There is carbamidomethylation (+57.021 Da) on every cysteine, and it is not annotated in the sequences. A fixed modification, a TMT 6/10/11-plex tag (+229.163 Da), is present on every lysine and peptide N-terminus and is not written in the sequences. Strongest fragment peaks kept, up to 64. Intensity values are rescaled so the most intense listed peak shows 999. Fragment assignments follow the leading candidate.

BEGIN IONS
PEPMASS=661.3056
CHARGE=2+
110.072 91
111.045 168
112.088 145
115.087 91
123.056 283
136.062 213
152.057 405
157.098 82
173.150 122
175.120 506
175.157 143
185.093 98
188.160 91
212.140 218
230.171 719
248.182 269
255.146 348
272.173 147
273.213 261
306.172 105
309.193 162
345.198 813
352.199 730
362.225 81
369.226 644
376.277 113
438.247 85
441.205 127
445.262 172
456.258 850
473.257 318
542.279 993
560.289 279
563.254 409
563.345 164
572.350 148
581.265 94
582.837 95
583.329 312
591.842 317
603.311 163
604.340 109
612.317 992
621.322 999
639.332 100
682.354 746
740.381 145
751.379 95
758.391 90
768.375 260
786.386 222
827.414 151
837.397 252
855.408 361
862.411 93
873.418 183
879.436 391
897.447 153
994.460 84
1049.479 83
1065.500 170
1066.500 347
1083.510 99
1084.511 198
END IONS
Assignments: {"175.120": "y1", "272.173": "y2", "369.226": "y3", "456.258": "y4", "682.354": "y6", "345.198": "b1", "473.257": "b2", "255.146": "y2-NH3", "352.199": "y3-NH3", "438.247": "y4-H2O", "751.379": "y7-H3PO4", "879.436": "y8-H3PO4", "542.279": "b3-H3PO4", "639.332": "b4-H3PO4", "768.375": "b5-H3PO4", "855.408": "b6-H3PO4", "445.262": "a2", "612.317": "prec-H3PO4^2", "157.098": "int. SP-CO", "185.093": "int. SP", "112.088": "Imm-R-NH3", "230.171": "tag ion"}
Plausible peptides:
- DQS(+79.97)PESPPR 0.95
Chemical formula: C49[13C]4H86N14[15N]O22P | Theoretical neutral mass: 1320.5914 Da | Precursor mass error: +4.0 ppm | Explained intensity: 54% | Bonds covered: 7 of 8 | Source protein: Neuroendocrine secretory protein 55 (Gnas, Q9Z0F1) | Protein positions: 240-248 | Organism: Mus musculus | Precursor neutral mass: 1320.597 Da | Order taken from the database: P4-E5

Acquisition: Origin (species): Mus musculus. Conditions of this sample: strain: C57BL/6J; material: pancreatic islets.